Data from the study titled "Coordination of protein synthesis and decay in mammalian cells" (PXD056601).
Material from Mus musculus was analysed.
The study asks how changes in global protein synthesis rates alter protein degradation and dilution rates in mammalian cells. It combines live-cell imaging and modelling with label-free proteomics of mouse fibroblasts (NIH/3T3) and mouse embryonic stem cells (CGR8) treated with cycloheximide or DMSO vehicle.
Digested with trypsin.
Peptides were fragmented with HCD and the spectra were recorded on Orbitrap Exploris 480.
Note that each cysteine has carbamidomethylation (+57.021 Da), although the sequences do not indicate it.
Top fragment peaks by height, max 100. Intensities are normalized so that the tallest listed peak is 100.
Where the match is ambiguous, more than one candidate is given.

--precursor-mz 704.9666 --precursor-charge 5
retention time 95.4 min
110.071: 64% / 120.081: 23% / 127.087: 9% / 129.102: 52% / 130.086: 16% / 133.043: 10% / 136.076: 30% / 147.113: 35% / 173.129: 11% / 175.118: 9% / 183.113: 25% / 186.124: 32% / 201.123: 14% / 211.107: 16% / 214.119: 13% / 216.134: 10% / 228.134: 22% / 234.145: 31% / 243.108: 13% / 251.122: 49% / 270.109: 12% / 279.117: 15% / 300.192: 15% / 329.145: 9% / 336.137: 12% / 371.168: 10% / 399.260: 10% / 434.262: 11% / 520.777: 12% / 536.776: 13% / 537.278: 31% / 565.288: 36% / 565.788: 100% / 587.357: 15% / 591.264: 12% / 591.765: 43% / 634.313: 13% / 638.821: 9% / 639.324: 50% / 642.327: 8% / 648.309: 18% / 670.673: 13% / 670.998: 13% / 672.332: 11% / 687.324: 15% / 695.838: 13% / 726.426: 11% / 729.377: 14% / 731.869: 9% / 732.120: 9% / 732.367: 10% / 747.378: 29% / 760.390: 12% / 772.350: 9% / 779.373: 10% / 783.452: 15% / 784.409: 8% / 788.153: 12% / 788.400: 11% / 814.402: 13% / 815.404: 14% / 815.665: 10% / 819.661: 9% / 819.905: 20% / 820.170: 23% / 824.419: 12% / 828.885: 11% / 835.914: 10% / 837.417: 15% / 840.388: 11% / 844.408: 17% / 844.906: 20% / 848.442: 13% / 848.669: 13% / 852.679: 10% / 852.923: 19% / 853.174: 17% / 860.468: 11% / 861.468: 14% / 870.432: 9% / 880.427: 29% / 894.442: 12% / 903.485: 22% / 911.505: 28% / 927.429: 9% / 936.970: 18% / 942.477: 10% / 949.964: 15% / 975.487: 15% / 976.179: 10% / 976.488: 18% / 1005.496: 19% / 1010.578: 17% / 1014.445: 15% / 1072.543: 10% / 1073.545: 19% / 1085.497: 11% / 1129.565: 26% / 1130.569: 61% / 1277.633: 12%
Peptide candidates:
1. LNQQLTSKDEQLLHLSSELESSHNQVQSISK	0.90
Modifications: none; Chemical formula: C148H246N44O55; Share of listed intensity explained: 22%; Bond coverage: 11 of 30; From protein: Golgb1 protein (Golgb1, B2RWW2); Neutral mass: 3519.797 Da
Peak labels: 147.113 y1 | 234.145 y2 | 434.262 y4 | 903.485 y8 | 520.777 y9^2 | 672.332 y12^2 | 880.427 y16^2 | 936.970 y17^2 | 1005.496 y18^2 | 670.673 y18^3 | 975.487 y26^3 | 228.134 b2 | 129.102 y1-H2O | 130.086 y1-NH3 | 216.134 y2-H2O | 211.107 b2-NH3 | 634.313 b11-H2O^2 | 110.071 imm H